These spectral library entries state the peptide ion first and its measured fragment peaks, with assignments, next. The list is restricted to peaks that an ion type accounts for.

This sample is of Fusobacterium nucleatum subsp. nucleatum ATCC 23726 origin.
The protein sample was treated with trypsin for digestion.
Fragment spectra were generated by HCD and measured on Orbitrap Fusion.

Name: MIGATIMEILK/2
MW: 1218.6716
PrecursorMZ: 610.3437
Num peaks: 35
129.102 5 y(1)-H2O+
130.086 3 y(1)-NH3+
143.118 3 internal IG-CO
147.113 7 y(1)+
171.113 3 internal IG
187.144 2 internal TI-CO
197.129 2 internal TI-H2O
199.181 2 internal IL-CO
212.104 3 internal GAT-H2O
215.140 5 internal TI
217.137 100 a(2)+
227.176 2 internal IL
230.114 5 internal GAT
242.150 3 internal IGA
243.135 2 internal EI
245.132 12 b(2)+
260.198 7 y(2)+
261.091 8 internal ME
302.154 9 b(3)+
343.199 6 internal IGAT
346.181 2 internal TIM
373.282 7 y(3)+
374.175 11 internal IME
456.229 3 b(5)-H2O+
474.240 3 b(5)+
475.223 6 internal TIME
487.260 3 internal IMEI
502.325 6 y(4)+
633.366 9 y(5)+
746.450 5 y(6)+
847.498 6 y(7)+
918.536 2 y(8)+
957.547 2 y(9)-H2O+
975.556 22 y(9)+
1088.641 2 y(10)+
Certainty: 99%